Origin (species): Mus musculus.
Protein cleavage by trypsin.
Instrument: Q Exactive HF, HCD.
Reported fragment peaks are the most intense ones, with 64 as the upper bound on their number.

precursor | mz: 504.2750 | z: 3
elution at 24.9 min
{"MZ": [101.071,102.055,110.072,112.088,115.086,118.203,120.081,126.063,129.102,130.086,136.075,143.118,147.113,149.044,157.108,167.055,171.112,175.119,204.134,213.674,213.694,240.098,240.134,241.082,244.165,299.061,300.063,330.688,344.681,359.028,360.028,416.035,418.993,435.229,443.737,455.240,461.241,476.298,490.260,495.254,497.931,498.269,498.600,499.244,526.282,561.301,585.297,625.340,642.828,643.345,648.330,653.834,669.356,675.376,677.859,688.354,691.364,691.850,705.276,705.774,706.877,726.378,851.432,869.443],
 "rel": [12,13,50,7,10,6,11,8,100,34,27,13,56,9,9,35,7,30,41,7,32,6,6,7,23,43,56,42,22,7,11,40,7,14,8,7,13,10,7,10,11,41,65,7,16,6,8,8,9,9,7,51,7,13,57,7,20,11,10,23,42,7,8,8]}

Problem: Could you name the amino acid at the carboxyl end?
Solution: Residue: arginine (R).

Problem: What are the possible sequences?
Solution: RPGSQVPEVTRER
Confidence: secure, 98%
Alternative assignments: none

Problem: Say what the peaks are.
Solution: immonium Q 101.071 | immonium E 102.055 | immonium R-NH3 112.088 | y1-H2O 157.108 | y1 175.119 | y5^2 330.688 | y7-NH3^2 435.229 | y7^2 443.737 | precursor-H2O^3 498.269 | precursor-NH3^3 498.600 | b5 526.282 | y4 561.301 | b6 625.340 | y5-NH3 643.345 | y12-NH3^2 669.356 | y12^2 677.859 | b8 851.432 | y7-NH3 869.443

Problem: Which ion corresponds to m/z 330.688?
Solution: The ion y5^2 gives the peak at m/z 330.688; it corresponds to the last 5 residues (VTRER), charge 2+.

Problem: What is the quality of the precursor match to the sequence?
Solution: Expected m/z 504.2743; deviation +1.3 ppm.

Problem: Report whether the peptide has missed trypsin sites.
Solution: The count is 1, after R11.